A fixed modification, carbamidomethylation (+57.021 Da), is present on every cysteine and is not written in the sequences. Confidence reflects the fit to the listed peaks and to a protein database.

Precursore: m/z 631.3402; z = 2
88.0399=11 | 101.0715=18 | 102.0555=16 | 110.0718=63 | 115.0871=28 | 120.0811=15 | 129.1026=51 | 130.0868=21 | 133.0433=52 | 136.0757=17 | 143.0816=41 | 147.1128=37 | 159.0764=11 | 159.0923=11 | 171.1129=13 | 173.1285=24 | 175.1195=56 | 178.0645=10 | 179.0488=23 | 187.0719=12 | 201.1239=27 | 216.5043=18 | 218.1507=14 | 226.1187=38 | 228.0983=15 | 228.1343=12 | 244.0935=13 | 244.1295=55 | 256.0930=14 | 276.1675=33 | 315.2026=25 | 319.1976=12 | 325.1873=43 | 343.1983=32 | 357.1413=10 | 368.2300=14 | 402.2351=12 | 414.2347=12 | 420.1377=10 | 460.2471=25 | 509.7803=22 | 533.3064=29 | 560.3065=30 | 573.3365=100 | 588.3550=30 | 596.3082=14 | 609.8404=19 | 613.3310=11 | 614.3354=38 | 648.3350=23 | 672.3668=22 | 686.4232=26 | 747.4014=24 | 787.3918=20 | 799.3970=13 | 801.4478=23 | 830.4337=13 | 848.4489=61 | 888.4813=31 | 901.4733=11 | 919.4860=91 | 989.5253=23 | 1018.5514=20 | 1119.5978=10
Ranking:
- (+43.01)-VTVATVDKETR	90%
Mods: carbamylation on the N-terminus
Elemental formula: C52H92N16O20
Monoisotopic mass: 1260.6674 Da
Precursor error: -1.2 ppm
Matched intensity: 49%
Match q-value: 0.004
Stretches of unproven order: K8-E9
Ions assigned: [(88.0399, "D immonium"), (102.0555, "E immonium"), (115.0871, "a1+"), (143.0816, "b1+"), (171.1129, "internal VA"), (173.1285, "internal TV-CO"), (175.1195, "y1+"), (201.1239, "internal TV"), (226.1187, "b2-H2O+"), (244.1295, "b2+"), (276.1675, "y2+"), (315.2026, "a3+"), (325.1873, "b3-H2O+"), (343.1983, "b3+"), (414.2347, "b4+"), (460.2471, "y8++"), (509.7803, "y9++"), (533.3064, "y4+"), (560.3065, "y10++"), (648.3350, "y5+"), (747.4014, "y6+"), (830.4337, "y7-H2O+"), (848.4489, "y7+"), (901.4733, "y8-H2O+"), (919.4860, "y8+"), (1018.5514, "y9+"), (1119.5978, "y10+")]

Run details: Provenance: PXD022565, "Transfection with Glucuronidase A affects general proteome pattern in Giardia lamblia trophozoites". The biological source of the sample is Giardia duodenalis assemblage B. Conditions of this sample: strain: WBC6; material: trophozoites; genotype: wild type (untransfected); medium: modified TYI-S-33. Digestion protease: trypsin. Fragmentation was carried out by HCD, with Q Exactive HF as the instrument.